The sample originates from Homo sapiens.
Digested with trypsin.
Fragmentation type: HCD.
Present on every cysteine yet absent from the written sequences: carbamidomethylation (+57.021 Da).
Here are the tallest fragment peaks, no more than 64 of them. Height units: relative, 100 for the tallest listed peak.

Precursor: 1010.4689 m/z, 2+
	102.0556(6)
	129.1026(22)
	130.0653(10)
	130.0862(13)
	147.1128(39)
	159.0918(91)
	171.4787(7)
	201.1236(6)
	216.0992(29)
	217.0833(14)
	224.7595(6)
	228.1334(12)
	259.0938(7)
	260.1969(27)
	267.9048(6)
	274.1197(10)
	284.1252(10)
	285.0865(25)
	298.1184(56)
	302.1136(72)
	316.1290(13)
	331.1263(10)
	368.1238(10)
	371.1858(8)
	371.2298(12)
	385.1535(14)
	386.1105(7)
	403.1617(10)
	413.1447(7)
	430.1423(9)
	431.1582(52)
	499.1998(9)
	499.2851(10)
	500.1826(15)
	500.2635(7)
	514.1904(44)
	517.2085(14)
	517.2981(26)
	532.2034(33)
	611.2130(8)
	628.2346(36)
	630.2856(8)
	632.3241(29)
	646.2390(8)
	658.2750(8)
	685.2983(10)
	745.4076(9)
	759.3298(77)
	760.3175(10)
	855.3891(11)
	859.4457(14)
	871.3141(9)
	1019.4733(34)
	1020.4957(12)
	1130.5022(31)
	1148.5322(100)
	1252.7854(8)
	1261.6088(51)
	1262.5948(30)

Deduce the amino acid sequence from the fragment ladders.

For the precursor at m/z 1010.4689 in charge state 2+, the neutral mass is 2018.923 Da.

In the y series, reading runs from the C-terminus and begins at water plus a proton (19.018):
y1 147.1128: +128.0950 = K
y2 260.1969: +113.0841 = L/I
y4 517.2981: +257.1012 = possibly A + W, or C(+57.02) + P, or E + Q
y5 632.3241: +115.0260 = D
y6 745.4076: +113.0835 = L/I
y7 859.4457: +114.0381 = N
y8 1019.4733: +160.0276 = C(+57.02)
y9 1148.5322: +129.0589 = E
y10 1261.6088: +113.0766 = L/I
Whole peptide (MH+) minus the last y ion: 758.32 = residues left unassigned

b ladder (N-terminus first), start = proton (1.007):
b2 316.1290: +315.1217 = possibly E + W
b3 431.1582: +115.0292 = D
b4 532.2034: +101.0452 = T
b6 759.3298: +227.1264 = possibly A + R, or L/I + N, or Q + V

Partial sequence: <gap 315.1217>DT<gap 227.1264>LECNLD<gap 257.1012>LK. L is written for L/I.

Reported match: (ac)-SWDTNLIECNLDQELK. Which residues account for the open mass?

315.1217 Da is (ac)-SW, whose residues add up to 315.122.
227.1264 Da is NL, whose residues add up to 227.127.
257.1012 Da is QE, whose residues add up to 257.101.
Whole peptide: calculated 2018.926 Da, measured 2018.923.

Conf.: 0.99
Peak assignments:
m/z 1148.5322: y9
m/z 159.0918: immonium W
m/z 759.3298: b6
m/z 302.1136: WD internal
m/z 298.1184: b2-H2O
m/z 431.1582: b3
m/z 1261.6088: y10
m/z 514.1904: b4-H2O
m/z 147.1128: y1
m/z 628.2346: b5-H2O
m/z 1019.4733: y8
m/z 532.2034: b4
m/z 216.0992: TN internal
m/z 632.3241: y5
m/z 260.1969: y2
m/z 517.2981: y4
m/z 129.1026: y1-H2O
m/z 859.4457: y7
m/z 217.0833: DT internal
m/z 517.2085: IECN internal
m/z 130.0862: y1-NH3
m/z 316.1290: b2
m/z 228.1334: NL internal
m/z 371.2298: y3-H2O
m/z 855.3891: b7-NH3
m/z 499.2851: y4-H2O
m/z 403.1617: a3
m/z 274.1197: WD-CO internal
m/z 331.1263: DTN internal
m/z 745.4076: y6
m/z 413.1447: b3-H2O
m/z 102.0556: a1